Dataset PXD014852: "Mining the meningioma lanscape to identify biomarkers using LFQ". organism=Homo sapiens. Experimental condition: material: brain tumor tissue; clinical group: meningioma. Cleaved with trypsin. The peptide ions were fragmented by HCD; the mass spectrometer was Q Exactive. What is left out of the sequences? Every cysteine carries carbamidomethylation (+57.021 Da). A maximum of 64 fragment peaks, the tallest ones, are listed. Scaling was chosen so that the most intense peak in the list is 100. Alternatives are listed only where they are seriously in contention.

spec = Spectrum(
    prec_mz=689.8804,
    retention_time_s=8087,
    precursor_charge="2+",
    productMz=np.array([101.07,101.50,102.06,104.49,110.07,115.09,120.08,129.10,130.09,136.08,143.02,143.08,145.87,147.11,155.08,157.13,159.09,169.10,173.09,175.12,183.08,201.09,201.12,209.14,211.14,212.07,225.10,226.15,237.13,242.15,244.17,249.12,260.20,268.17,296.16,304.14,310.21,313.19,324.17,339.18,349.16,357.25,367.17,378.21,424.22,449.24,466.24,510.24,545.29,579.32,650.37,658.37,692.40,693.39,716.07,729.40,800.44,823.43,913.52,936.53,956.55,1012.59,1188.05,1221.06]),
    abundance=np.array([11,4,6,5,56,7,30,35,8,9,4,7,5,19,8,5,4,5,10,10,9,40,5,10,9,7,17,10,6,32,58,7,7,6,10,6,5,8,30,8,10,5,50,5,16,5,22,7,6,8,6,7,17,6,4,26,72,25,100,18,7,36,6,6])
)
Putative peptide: (carb)-VSHVLAALQAGNR
Confidence: more likely than not
Next best: none
Precursor neutral mass: 1377.746 Da
Ions assigned:
  913.52 y9
  800.44 y8
  110.07 Imm-H
  367.17 b3
  1012.59 y10
  242.15 internal-LQ
  324.17 internal-SHV
  729.40 y7
  466.24 b4
  225.10 internal-SH
  101.07 Imm-Q
  349.16 b3-H2O
  175.12 y1
  209.14 internal-HV-CO
  339.18 a3
  313.19 internal-ALQ
  579.32 b5
  143.08 b1
  658.37 y6
  115.09 a1
  545.29 y5
  237.13 internal-HV
  650.37 b6